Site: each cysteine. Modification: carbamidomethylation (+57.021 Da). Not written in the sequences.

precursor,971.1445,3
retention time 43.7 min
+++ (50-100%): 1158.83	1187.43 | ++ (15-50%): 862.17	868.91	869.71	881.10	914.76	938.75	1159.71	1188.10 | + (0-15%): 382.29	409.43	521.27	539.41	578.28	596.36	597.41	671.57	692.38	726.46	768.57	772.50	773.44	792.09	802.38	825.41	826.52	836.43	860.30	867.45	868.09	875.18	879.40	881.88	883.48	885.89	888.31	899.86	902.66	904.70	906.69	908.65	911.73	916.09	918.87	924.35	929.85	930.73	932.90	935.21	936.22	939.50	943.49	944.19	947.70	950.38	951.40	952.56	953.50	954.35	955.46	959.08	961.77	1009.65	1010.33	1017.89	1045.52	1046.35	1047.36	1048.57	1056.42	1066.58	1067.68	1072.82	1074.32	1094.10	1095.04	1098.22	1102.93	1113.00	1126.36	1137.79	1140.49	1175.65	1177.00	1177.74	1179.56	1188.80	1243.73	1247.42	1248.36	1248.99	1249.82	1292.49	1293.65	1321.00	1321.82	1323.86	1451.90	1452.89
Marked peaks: 521.27 (b_6-H2O); 539.41 (b_6); 596.36 (b_7); 792.09 (y_27+++); 825.41 (y_9); 862.17 (y_29+++); 868.91 (y_19++); 881.10 (y_30+++); 914.76 (y_31+++ or b_21-H2O++); 1009.65 (y_11); 1066.58 (y_12); 1067.68 (y_12 isotope); 1158.83 (y_26++); 1175.65 (b_14); 1187.43 (y_27++); 1292.49 (y_29++)
Peptide call: GLTGPIGP(+15.99)P(+15.99)GPAGAP(+15.99)GDKGEAGPSGPP(+15.99)GPTGAR [likely]
Precursor neutral mass: 2910.412 Da

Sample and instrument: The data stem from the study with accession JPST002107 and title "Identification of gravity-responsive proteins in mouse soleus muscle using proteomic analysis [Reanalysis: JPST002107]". The sample derives from Mus musculus. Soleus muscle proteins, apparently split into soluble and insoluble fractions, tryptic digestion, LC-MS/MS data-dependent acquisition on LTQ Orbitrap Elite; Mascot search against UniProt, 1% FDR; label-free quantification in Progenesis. Sample conditions: strain: C57BL/6J; material: soleus muscle; treatment: hypergravity. Enzymatic digestion was performed using trypsin. For these measurements the instrument was LTQ Orbitrap Elite. MS2 resolution: low (0.5 m/z tolerance).